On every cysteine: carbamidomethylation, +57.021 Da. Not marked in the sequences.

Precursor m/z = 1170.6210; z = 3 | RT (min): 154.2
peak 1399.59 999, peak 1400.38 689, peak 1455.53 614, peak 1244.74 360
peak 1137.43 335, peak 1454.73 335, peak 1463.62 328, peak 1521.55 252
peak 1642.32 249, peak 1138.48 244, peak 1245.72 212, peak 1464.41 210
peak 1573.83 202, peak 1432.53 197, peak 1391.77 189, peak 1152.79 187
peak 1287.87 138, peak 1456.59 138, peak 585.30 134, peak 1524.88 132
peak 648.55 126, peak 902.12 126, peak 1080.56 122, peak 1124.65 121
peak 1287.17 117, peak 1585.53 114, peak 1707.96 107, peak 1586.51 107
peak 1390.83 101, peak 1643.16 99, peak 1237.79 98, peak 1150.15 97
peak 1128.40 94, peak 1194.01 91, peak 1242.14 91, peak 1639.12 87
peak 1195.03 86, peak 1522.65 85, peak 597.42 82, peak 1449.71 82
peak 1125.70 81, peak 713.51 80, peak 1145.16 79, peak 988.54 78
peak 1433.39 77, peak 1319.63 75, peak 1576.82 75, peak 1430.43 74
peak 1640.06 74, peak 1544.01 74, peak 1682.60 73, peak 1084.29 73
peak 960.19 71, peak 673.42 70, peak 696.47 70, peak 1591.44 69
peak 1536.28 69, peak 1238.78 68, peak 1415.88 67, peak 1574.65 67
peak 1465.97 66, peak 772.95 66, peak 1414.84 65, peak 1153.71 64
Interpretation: VKLEDQPQWINALGDFIQAVPERVDALVMSK
Certainty: about even, 50%
Lower-ranked matches: VKLEDQPQWLNALGDFIQAVPERVDALVMSK (about even, 50%)
Mass alone cannot separate the I and L versions.
Precursor neutral mass: 3508.841 Da
Labelled peaks, assuming the first: 585.30 (b5); 648.55 (y6); 696.47 (b6-NH3); 713.51 (b6); 902.12 (y16++); 1080.56 (y20++); 1084.29 (b19++); 1124.65 (b9); 1125.70 (b9 isotope); 1128.40 (y21-H2O++); 1137.43 (y21++); 1194.01 (y22++); 1237.79 (b10); 1238.78 (b10 isotope); 1244.74 (y11); 1245.72 (y11 isotope); 1287.17 (y23++); 1399.59 (y25++); 1414.84 (y13); 1415.88 (y13 isotope); 1463.62 (y26++); 1524.88 (y14-H2O); 1573.83 (b28++); 1585.53 (y28++); 1639.12 (b29++); 1642.32 (y29++); 1682.60 (b30++); 1707.96 (b15)

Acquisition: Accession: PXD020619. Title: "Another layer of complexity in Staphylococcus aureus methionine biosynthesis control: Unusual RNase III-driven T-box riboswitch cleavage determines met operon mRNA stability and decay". Origin (species): Staphylococcus aureus subsp. aureus str. Newman. Sample conditions: strain: Newman; material: cells; medium: chemically defined medium without methionine; treatment: methionine addition after methionine deprivation; dose: 10 mM methionine; time: 240 min after methionine addition; method: Orbitrap Elite, label-free. Digest: trypsin. Fragmentation by CID. Fragments were measured at unit resolution, so match them within 0.5 m/z.